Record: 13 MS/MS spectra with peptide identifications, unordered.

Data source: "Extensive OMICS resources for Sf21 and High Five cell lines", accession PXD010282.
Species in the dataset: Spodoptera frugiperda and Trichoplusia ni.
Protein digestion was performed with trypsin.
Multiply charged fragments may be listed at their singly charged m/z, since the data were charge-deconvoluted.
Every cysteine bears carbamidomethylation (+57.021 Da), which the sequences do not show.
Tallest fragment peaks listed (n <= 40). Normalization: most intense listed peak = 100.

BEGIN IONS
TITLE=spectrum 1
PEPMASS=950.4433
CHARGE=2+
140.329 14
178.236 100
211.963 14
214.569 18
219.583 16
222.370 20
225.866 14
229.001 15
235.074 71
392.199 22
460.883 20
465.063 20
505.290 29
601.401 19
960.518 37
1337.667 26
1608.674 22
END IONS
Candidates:
* M[Oxidation]SETVDNFIDNIINMK (prob. 90%)
Mods: oxidation on M1 | Cleavages seen: 4 of 15 | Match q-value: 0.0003 | Precursor neutral mass: 1898.872 Da
Peak annotations: 235.07 -> b(2), 392.20 -> y(3), 505.29 -> y(4), 960.52 -> y(8)

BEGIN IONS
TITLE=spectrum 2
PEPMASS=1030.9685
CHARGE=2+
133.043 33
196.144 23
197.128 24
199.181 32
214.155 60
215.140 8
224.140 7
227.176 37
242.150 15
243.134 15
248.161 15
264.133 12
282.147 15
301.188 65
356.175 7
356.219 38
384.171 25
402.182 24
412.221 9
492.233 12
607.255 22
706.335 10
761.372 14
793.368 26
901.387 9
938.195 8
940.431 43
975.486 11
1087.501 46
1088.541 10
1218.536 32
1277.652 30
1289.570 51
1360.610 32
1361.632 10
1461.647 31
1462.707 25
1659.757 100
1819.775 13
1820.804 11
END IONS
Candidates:
* QICPTTAAMFFSVDDETK (prob. 99%)
Mods: only the fixed ones | Cleavages seen: 13 of 17 | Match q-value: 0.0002 | Precursor neutral mass: 2059.922 Da
Peak annotations: 133.04 -> immonium C(cam), 214.16 -> a(2), 224.14 -> b(2)-H2O, 242.15 -> b(2), 248.16 -> y(2), 384.17 -> b(3)-H2O, 402.18 -> b(3), 492.23 -> y(4), 607.26 -> y(5), 706.34 -> y(6), 793.37 -> y(7), 901.39 -> y(16)-H2O^2, 940.43 -> y(8), 1087.50 -> y(9), 1218.54 -> y(10), 1289.57 -> y(11), 1360.61 -> y(12), 1461.65 -> y(13), 1659.76 -> y(15), 1819.78 -> y(16)

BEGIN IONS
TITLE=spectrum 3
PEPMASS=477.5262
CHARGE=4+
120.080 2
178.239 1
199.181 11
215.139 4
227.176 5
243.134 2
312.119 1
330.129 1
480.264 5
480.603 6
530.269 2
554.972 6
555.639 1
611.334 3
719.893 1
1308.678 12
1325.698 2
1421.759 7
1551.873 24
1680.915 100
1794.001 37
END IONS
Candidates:
* LLEIISGERLPRPNSGR (prob. 90%)
Mods: none | Cleavages seen: 6 of 16 | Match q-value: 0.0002 | Precursor neutral mass: 1906.076 Da
Peak annotations: 199.18 -> a(2), 215.14 -> internal LE-CO, 227.18 -> b(2), 243.13 -> internal LE, 480.26 -> y(13)^3, 480.60 -> y(13)^3 isotope, 530.27 -> y(5), 719.89 -> y(13)^2, 1308.68 -> y(12)-NH3, 1325.70 -> y(12), 1421.76 -> y(13)-NH3, 1551.87 -> y(14), 1680.92 -> y(15), 1794.00 -> y(16)

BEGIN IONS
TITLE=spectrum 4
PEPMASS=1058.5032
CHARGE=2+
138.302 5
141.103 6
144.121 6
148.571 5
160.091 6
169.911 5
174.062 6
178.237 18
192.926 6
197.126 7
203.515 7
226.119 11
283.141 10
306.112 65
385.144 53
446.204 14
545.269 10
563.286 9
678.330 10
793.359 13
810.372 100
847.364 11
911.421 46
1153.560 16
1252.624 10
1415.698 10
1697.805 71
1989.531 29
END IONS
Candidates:
* TGM[Oxidation]LPANYVELTPNTLHDN (prob. 90%)
Mods: oxidation on M3 | Cleavages seen: 8 of 18 | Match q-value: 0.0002 | Precursor neutral mass: 2114.992 Da
Peak annotations: 283.14 -> internal PAN, 306.11 -> b(3), 385.14 -> y(3), 446.20 -> internal PANY, 545.27 -> internal PANYV, 793.36 -> y(7)-NH3, 810.37 -> y(7), 847.36 -> b(8)-NH3, 911.42 -> y(8), 1153.56 -> y(10), 1252.62 -> y(11), 1415.70 -> y(12), 1697.81 -> y(15)

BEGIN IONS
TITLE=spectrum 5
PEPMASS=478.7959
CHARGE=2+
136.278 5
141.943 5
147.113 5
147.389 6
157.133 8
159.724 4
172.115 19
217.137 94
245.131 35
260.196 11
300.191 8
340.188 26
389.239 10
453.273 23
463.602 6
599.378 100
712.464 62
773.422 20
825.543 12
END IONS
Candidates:
* MLLPLELK (prob. 99%)
Mods: none | Cleavages seen: 6 of 7 | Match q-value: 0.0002 | Precursor neutral mass: 955.577 Da
Peak annotations: 147.11 -> y(1), 217.14 -> a(2), 245.13 -> b(2), 260.20 -> y(2), 300.19 -> y(5)^2, 340.19 -> internal PLE, 389.24 -> y(3), 453.27 -> internal LPLE, 599.38 -> y(5), 712.46 -> y(6), 825.54 -> y(7)

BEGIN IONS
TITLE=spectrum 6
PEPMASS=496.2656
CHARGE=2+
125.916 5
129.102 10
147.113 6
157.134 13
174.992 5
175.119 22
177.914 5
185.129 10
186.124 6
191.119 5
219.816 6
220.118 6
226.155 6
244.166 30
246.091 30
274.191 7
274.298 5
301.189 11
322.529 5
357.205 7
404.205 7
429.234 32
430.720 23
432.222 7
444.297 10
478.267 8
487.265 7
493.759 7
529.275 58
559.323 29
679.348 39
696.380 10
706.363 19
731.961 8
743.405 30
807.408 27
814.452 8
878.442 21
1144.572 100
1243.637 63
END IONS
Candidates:
* LATM[Oxidation]DAVVR (prob. 99%)
Mods: oxidation on M4 | Cleavages seen: 7 of 8 | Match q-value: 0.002 | Precursor neutral mass: 990.517 Da
Peak annotations: 157.13 -> a(2), 175.12 -> y(1), 185.13 -> b(2), 274.19 -> y(2), 404.21 -> y(7)^2, 430.72 -> y(8)-H2O^2, 444.30 -> y(4), 487.27 -> p-H2O^2, 559.32 -> y(5), 706.36 -> y(6), 743.41 -> y(7)-CH4SO, 807.41 -> y(7), 814.45 -> y(8)-CH4SO, 878.44 -> y(8)

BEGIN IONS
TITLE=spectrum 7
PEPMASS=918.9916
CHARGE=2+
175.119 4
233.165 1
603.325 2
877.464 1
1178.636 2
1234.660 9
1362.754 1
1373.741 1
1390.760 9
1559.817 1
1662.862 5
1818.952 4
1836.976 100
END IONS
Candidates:
* FLADRPFLFALAGQDR (prob. 90%)
Mods: none | Cleavages seen: 5 of 15 | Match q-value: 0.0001 | Precursor neutral mass: 1835.969 Da
Peak annotations: 175.12 -> y(1), 233.17 -> a(2), 603.33 -> b(5), 1178.64 -> b(10), 1234.66 -> y(11), 1362.75 -> b(12), 1373.74 -> y(12)-NH3, 1390.76 -> y(12), 1662.86 -> b(15), 1836.98 -> p

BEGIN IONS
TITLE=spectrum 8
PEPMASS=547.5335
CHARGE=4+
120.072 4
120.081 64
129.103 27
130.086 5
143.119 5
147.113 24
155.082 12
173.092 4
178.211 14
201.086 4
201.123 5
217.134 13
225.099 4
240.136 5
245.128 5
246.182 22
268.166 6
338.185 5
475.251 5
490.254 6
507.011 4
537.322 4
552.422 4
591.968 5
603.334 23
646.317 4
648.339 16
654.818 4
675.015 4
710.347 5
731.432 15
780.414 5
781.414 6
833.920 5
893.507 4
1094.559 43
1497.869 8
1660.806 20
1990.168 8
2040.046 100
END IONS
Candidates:
* FPGLLSHQESMTQKIDEVK (prob. 90%)
Mods: none | Cleavages seen: 7 of 18 | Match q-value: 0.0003 | Precursor neutral mass: 2186.105 Da
Peak annotations: 120.08 -> immonium F, 129.10 -> y(1)-H2O, 130.09 -> y(1)-NH3, 147.11 -> y(1), 155.08 -> internal PG, 201.12 -> internal LS, 217.13 -> a(2), 225.10 -> internal SH, 245.13 -> b(2), 246.18 -> y(2), 268.17 -> internal PGL, 338.19 -> internal LSH, 490.25 -> y(4), 603.33 -> y(5), 648.34 -> y(17)^3, 731.43 -> y(6), 2040.05 -> y(18)

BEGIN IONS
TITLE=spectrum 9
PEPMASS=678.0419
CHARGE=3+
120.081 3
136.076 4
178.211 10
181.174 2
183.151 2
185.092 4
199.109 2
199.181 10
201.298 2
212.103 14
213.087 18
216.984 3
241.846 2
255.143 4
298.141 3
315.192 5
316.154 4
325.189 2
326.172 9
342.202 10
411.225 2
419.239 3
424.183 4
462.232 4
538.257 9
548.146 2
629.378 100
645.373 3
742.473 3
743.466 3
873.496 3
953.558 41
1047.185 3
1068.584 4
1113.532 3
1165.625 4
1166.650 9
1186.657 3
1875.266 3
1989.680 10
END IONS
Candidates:
* ILDVTPDLPDPNIPLFPR (prob. 90%)
Mods: none | Cleavages seen: 5 of 17 | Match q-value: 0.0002 | Precursor neutral mass: 2031.104 Da
Peak annotations: 120.08 -> immonium F, 185.09 -> internal PD-CO, 199.11 -> internal TP, 199.18 -> a(2), 212.10 -> internal PN, 213.09 -> internal PD, 255.14 -> y(2)-NH3, 315.19 -> y(5)^2, 325.19 -> internal PNI, 326.17 -> internal PDL, 342.20 -> b(3), 419.24 -> y(3), 424.18 -> internal PDPN, 629.38 -> y(5), 953.56 -> y(8), 1068.58 -> y(9)

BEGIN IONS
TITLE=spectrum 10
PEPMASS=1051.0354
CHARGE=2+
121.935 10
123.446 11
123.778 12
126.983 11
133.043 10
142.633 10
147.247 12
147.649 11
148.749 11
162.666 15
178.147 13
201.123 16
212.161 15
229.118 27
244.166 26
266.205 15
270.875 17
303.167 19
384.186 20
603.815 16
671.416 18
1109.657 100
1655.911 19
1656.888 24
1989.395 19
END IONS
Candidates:
* DLGCPTANYPLEVVQSLPK (prob. 90%)
Mods: only the fixed ones | Cleavages seen: 5 of 18 | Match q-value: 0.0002 | Precursor neutral mass: 2100.056 Da
Peak annotations: 133.04 -> immonium C(cam), 201.12 -> a(2), 229.12 -> b(2), 244.17 -> y(2), 384.19 -> internal PTAN, 671.42 -> y(6), 1109.66 -> y(10), 1655.91 -> y(15)

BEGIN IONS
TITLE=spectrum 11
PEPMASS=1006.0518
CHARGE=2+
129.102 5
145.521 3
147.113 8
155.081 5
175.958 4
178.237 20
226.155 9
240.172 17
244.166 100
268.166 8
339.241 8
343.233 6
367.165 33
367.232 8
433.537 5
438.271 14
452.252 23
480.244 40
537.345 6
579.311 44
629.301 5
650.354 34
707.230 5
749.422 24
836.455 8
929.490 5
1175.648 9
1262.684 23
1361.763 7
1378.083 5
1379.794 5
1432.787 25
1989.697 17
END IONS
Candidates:
* [Gln->pyro-Glu]-QTPGLVAVSSTLESTTLVPK (prob. 90%)
Mods: cyclisation to pyroglutamate on the N-terminus | Cleavages seen: 9 of 19 | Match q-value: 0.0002 | Precursor neutral mass: 2010.089 Da
Peak annotations: 129.10 -> y(1)-H2O, 147.11 -> y(1), 155.08 -> internal PG, 226.16 -> y(2)-H2O, 244.17 -> y(2), 268.17 -> internal PGL, 343.23 -> y(3), 367.17 -> b(4), 367.23 -> internal PGLV, 438.27 -> internal PGLVA, 452.25 -> a(5), 480.24 -> b(5), 579.31 -> b(6), 650.35 -> b(7), 749.42 -> b(8), 836.46 -> b(9), 1175.65 -> y(11), 1262.68 -> y(12), 1361.76 -> y(13), 1432.79 -> y(14)

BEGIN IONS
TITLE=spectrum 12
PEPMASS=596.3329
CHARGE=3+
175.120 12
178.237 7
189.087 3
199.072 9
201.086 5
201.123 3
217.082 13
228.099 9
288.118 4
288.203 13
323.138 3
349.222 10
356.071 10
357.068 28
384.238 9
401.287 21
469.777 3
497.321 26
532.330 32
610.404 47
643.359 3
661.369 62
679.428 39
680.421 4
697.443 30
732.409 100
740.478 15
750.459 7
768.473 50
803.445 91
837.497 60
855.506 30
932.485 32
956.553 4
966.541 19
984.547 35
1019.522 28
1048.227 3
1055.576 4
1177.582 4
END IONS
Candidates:
* RQVLLSASEAAEMILR (prob. 99%)
Mods: none | Cleavages seen: 13 of 15 | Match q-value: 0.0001 | Precursor neutral mass: 1785.977 Da
Peak annotations: 175.12 -> y(1), 189.09 -> internal SE-CO, 199.07 -> internal SE-H2O, 201.09 -> internal EA, 201.12 -> internal LS, 217.08 -> internal SE, 288.12 -> internal ASE, 288.20 -> y(2), 349.22 -> b(6)^2, 384.24 -> b(3), 401.29 -> y(3), 497.32 -> b(4), 532.33 -> y(4), 610.40 -> b(5), 643.36 -> y(5)-H2O, 661.37 -> y(5), 679.43 -> b(6)-H2O, 697.44 -> b(6), 732.41 -> y(6), 740.48 -> a(7), 750.46 -> b(7)-H2O, 768.47 -> b(7), 803.45 -> y(7), 837.50 -> b(8)-H2O, 855.51 -> b(8), 932.49 -> y(8), 956.55 -> a(9), 966.54 -> b(9)-H2O, 984.55 -> b(9), 1019.52 -> y(9), 1177.58 -> y(11)

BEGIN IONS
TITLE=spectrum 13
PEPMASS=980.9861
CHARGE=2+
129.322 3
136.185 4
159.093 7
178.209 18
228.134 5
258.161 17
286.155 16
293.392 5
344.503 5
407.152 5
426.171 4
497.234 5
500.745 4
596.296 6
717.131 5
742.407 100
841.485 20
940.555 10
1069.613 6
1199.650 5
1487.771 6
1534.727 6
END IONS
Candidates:
* WVQDYAEEVVPGDNLVK (prob. 90%)
Mods: none | Cleavages seen: 4 of 16 | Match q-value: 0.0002 | Precursor neutral mass: 1959.958 Da
Peak annotations: 159.09 -> immonium W, 228.13 -> internal VQ, 258.16 -> a(2), 286.16 -> b(2), 497.23 -> internal PGDNL, 742.41 -> y(7), 841.49 -> y(8), 940.56 -> y(9)